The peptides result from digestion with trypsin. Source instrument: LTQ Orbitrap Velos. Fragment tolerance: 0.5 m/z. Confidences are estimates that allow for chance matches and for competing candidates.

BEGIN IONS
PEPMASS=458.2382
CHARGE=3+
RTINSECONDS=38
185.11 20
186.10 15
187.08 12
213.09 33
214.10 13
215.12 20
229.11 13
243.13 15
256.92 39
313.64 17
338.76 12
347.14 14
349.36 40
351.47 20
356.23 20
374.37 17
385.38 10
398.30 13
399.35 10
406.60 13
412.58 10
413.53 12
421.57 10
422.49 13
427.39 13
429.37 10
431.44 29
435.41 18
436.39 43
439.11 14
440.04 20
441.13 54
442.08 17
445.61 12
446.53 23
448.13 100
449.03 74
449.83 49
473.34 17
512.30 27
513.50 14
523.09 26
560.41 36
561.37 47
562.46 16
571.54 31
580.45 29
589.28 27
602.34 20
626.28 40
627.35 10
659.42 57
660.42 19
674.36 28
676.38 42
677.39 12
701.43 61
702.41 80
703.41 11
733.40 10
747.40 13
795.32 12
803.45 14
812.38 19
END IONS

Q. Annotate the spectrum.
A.
313.64 b6^2
338.76 y6^2
347.14 y3
349.36 b7^2
374.37 y7^2
406.60 b8^2
431.44 y8^2
441.13 b4
442.08 b4 13C
448.13 y4
512.30 b5
561.37 y5
562.46 y5 13C
580.45 y11^2
626.28 b6
627.35 b6 13C
676.38 y6
677.39 y6 13C
747.40 y7
812.38 b8

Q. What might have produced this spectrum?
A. NVQVANADLTEAK
Estimated confidence: 99%

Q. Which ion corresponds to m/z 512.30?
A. The peak at m/z 512.30 belongs to b5, i.e. the first 5 residues (NVQVA), charge 1+.

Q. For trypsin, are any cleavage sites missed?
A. Missed cleavages: none.

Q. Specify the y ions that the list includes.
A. y3, y4, y5, y6, y7, y8 and y11.